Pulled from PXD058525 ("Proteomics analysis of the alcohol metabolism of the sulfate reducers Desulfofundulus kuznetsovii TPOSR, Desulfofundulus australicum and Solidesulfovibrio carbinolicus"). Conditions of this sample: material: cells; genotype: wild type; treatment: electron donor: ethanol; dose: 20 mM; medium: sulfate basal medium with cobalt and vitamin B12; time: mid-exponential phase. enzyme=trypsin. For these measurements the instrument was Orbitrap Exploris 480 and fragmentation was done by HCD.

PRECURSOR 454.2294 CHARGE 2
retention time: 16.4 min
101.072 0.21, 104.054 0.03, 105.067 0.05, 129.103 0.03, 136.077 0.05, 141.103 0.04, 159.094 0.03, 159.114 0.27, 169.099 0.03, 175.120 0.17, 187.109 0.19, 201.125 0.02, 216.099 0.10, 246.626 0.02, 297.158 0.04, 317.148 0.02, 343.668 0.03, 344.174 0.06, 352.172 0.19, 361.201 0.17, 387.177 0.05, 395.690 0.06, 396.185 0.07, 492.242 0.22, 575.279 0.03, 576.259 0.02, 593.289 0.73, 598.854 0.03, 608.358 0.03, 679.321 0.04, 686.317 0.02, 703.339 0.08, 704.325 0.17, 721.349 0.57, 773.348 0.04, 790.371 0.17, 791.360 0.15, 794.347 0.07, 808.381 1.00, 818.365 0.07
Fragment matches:
175.120 y1
361.201 y2
492.242 y3
593.289 y4
721.349 y5
808.381 y6
187.109 b2
344.174 y2-17
575.279 y4-18
576.259 y4-17
703.339 y5-18
704.325 y5-17
352.172 y5-18^2
790.371 y6-18
791.360 y6-17
395.690 y6-18^2
396.185 y6-17^2
169.099 b2-18
297.158 b3-18
159.114 a2
216.099 internal-SQ
317.148 internal-SQT
101.072 imm Q
104.054 imm M
159.094 imm W
Best match: VSQTMWR
Estimated confidence: 99%
Close rivals: -
PTMs: none | Molecular formula: C39H62N12O11S | Theoretical neutral mass: 906.4382 Da | Intensity explained: 89% | Bond coverage: 6 of 6 | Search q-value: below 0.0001 | Residues whose order the peaks leave open: none